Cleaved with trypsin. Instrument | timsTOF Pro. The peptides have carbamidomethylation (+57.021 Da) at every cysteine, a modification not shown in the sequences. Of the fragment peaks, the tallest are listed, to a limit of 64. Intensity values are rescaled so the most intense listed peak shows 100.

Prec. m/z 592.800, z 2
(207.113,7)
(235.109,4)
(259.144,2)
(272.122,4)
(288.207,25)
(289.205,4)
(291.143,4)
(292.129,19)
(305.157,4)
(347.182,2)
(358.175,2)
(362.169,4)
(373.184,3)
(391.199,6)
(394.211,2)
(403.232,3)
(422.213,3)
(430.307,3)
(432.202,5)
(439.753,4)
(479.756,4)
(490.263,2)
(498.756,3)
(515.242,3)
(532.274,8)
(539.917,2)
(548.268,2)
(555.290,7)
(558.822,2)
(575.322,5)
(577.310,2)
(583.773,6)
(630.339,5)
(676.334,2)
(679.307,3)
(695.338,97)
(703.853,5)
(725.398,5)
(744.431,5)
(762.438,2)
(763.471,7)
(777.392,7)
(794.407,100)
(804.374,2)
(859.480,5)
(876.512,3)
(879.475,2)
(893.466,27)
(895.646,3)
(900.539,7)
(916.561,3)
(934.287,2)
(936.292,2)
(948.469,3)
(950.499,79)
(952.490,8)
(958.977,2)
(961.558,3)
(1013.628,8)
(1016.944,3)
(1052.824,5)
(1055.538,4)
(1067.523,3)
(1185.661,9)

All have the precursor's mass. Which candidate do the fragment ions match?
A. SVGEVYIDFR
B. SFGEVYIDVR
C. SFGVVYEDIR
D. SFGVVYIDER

Best fit: C
Count the b and y ions that match: 0 for A, 4 for B, 11 for C and 9 for D.

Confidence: high, 99%
Interpreted peaks: a2 207.113, b2 235.109, y2 288.207, b3 292.129, b4-H2O 373.184, b4 391.199, y3 403.232, b5 490.263, y4-NH3 515.242, y4 532.274, y5 695.338, y6 794.407, y7 893.466, y8 950.499